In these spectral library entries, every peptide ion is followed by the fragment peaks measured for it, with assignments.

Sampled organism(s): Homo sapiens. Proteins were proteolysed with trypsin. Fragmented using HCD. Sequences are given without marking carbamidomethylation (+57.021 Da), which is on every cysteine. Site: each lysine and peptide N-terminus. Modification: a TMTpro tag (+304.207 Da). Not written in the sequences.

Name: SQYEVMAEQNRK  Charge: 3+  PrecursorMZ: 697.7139
136.075/5 [imm Y]
217.081/3
233.179/3
233.189/6
241.081/3
259.092/4
305.222/7
388.294/5
392.252/6 [b1]
425.266/6 [y4(2+)]
451.324/8 [y1]
520.310/9 [b2]
640.364/5 [y8(2+)]
683.372/9 [b3]
688.383/5
692.363/3
704.442/4 [y3-17]
805.403/7
806.404/10
812.414/23 [b4]
821.404/3
829.910/11
849.523/4 [y4]
850.442/5 [y11(2+)]
893.958/3
894.462/5 [b5-17]
911.483/12 [b5]
920.489/3
929.976/6
948.474/3
956.497/4
956.982/16
961.540/3 [y5-17]
965.000/13
965.495/72
965.994/100
969.000/7
978.567/5 [y5]
979.991/4
1020.508/3
1042.523/5 [b6]
1049.606/10 [y6]
1113.557/3 [b7]
1118.572/4
1163.615/3 [y7-17]
1180.645/16 [y7]
1242.605/3 [b8]
1279.716/10 [y8]
1408.757/9 [y9]
1411.682/4
1497.672/6
1498.670/7
1539.742/3
1571.819/6 [y10]
1625.769/3
1626.769/5
1697.805/5
1698.799/7
1750.826/3
1751.815/13
1766.844/10
1768.839/46
1782.871/6
1796.837/8
Confidence: 90%

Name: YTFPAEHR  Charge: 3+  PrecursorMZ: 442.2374
110.071/9 [imm H]
112.087/1 [imm R-17]
120.075/2
120.080/100 [imm F]
136.075/3 [imm Y]
141.102/6 [int. PA-28]
155.092/1
158.092/2 [y1-17]
169.097/3 [int. PA]
175.118/17 [y1]
220.645/2
221.103/1
221.128/1
249.098/2 [int. EH-18]
252.145/3
267.108/2 [int. EH]
294.167/2 [y2-18]
295.151/4 [y2-17]
298.139/2 [int. PAE]
305.158/10 [y5(2+)]
305.215/5 [cleaved tag]
312.177/19 [y2]
338.145/1 [int. AEH]
366.140/1
406.182/1
407.203/2
417.278/1
423.209/1 [y3-18]
424.191/1 [y3-17]
435.197/2 [int. PAEH]
440.283/8 [a1]
445.273/1
452.224/2
468.278/30 [b1]
495.229/2 [y4-17]
512.256/23 [y4]
525.299/6
525.338/1
541.331/6 [a2]
549.276/2
551.315/16 [b2-18]
569.325/33 [b2]
591.297/1 [y5-18]
592.282/4 [y5-17]
609.308/43 [y5]
688.399/5 [a3]
698.384/2 [b3-18]
716.393/6 [b3]
756.375/2 [y6]
Confidence: 99%

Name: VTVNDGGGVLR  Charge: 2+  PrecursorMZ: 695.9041
112.087/2 [imm R-17]
116.071/2
136.631/2
136.742/3
137.188/2
156.113/3
158.093/4 [y1-17]
175.119/27 [y1]
230.171/4
232.179/2
233.183/2
243.146/2
271.141/2 [int. GGGV]
271.176/9 [y2-17]
288.204/2 [y2]
305.215/6 [cleaved tag]
376.290/10 [a1]
404.285/18 [b1]
444.293/2 [y4]
445.750/2
474.261/2
502.772/2
505.332/8 [b2]
541.308/3 [y6-17]
558.335/100 [y6]
586.389/2 [b3-18]
604.400/6 [b3]
656.336/2 [y7-17]
668.408/2
673.366/4 [y7]
673.892/2
686.899/2 [precursor-18(2+)]
687.393/2 [precursor-17(2+)]
718.447/3 [b4]
770.377/4 [y8-17]
787.406/5 [y8]
833.470/15 [b5]
886.474/5 [y9]
890.491/2 [b6]
943.496/2
947.506/2 [b7]
987.520/22 [y10]
1004.534/12 [b8]
1075.606/2 [a9]
1086.589/4
1103.602/6 [b9]
1158.622/4
1161.633/5
1186.633/2
1211.643/4
1212.637/10
1216.647/7
1218.655/6
1228.663/18
1229.661/48
1230.660/62
1233.671/30
1234.673/36
1235.677/37
1257.653/2
1258.657/2
1259.663/3
1260.663/3
1263.667/3
Confidence: 99%

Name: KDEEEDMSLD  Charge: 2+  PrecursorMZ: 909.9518
173.129/10 [int. SL-28]
201.124/4 [int. SL]
230.172/9
232.179/3
233.182/6
247.129/4 [y2]
305.216/6 [cleaved tag]
323.226/2
369.264/4
426.777/18
451.320/2
477.300/3
491.299/5
541.823/4
555.818/8
576.384/3
582.396/2
606.341/4
620.339/7 [b5(2+)]
628.853/2
641.864/3
668.849/3 [b6-18(2+)]
677.354/4
677.854/100 [b6(2+)]
691.413/4
692.410/5
696.423/3
697.422/3
729.376/5
743.375/22 [b7(2+)]
772.891/9
777.885/19 [b8-18(2+)]
786.890/25 [b8(2+)]
829.434/3
834.424/4 [b9-18(2+)]
852.542/3 [b2]
900.947/2 [precursor-18(2+)]
949.499/3
1078.544/2
1110.636/2 [b4]
1176.548/2
1192.574/4
1193.568/11
1194.562/13
1197.571/5
1198.578/6
1199.577/7
1324.607/4
1325.601/5
1330.625/2
1331.610/2
1354.703/6 [b6]
1393.627/2
1394.620/3
1399.636/3
1411.634/4
1412.637/5
1417.645/2
1640.746/4
1656.771/2
1657.757/7
1658.753/10
1661.765/5
1662.766/6
Confidence: 98%

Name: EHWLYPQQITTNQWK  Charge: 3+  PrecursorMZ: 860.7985
110.071/2 [imm H]
115.087/1
159.091/5 [imm W]
226.118/4
230.171/4
233.181/2
243.146/1
305.215/3 [cleaved tag]
322.241/1
354.176/5
379.201/4 [b3(2+)]
418.299/1
420.242/14
434.257/2 [b1]
435.743/4 [b4(2+)]
451.320/8 [y1]
506.289/2
517.279/2 [b5(2+)]
534.284/17
543.321/1 [a2]
571.315/8 [b2]
604.362/2
619.373/18
629.831/1 [b7(2+)]
637.398/5 [y2]
647.368/37
693.859/1 [b8(2+)]
703.397/1
704.383/23
713.380/1
720.420/12
729.404/4 [a3]
730.404/59
731.391/3
733.404/4
747.426/3
748.415/100
750.428/2
757.394/6 [b3]
765.459/2 [y3]
789.478/5
799.500/1
815.493/4
816.478/1
817.473/7
826.465/1
833.505/19
842.488/1 [a4]
843.488/23
844.474/2
870.478/7 [b4]
879.503/2 [y4]
980.542/2 [y5]
1005.545/2 [y13(2+)]
1033.542/8 [b5]
1081.594/2 [y6]
1194.678/1 [y7]
Confidence: 99%

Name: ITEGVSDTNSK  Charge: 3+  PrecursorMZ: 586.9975
110.071/5
120.081/4
136.075/2
157.060/5
157.096/3 [int. GV]
158.092/3
171.076/4
175.071/3 [int. SD-28]
175.119/9
189.086/5 [int. DT-28]
199.071/5 [int. DT-18]
202.082/3 [int. NS]
203.066/9 [int. SD]
216.097/4 [int. TN]
217.082/6 [int. DT]
230.172/7
233.181/4
251.173/4
258.108/3
260.675/3 [y2-18(2+)]
268.092/3
272.171/15
286.103/7 [int. SDT-18]
304.113/5 [int. SDT]
305.215/14 [cleaved tag]
315.694/8
317.696/3 [y3-18(2+)]
324.699/3
353.210/5
359.707/3
373.194/4
388.288/7
390.306/8 [a1]
404.284/4
418.300/33 [b1]
451.321/36 [y1]
501.337/8 [b2-18]
519.348/15 [b2]
520.344/6 [y2-18]
538.353/42 [y2]
548.336/3
620.395/4 [a3]
630.379/3 [b3-18]
634.386/4 [y3-18]
635.368/16 [y3-17]
648.389/22 [b3]
652.396/23 [y3]
677.414/3 [a4]
687.401/4 [b4-18]
704.405/4
705.411/100 [b4]
736.418/6 [y4-17]
753.443/7 [y4]
776.485/15 [a5]
804.478/28 [b5]
851.447/3 [y5-17]
868.467/3 [y5]
873.501/2 [b6-18]
891.509/5 [b6]
902.404/4
937.494/2 [y6-18]
938.480/4 [y6-17]
955.498/4 [y6]
1006.537/9 [b7]
Confidence: 99%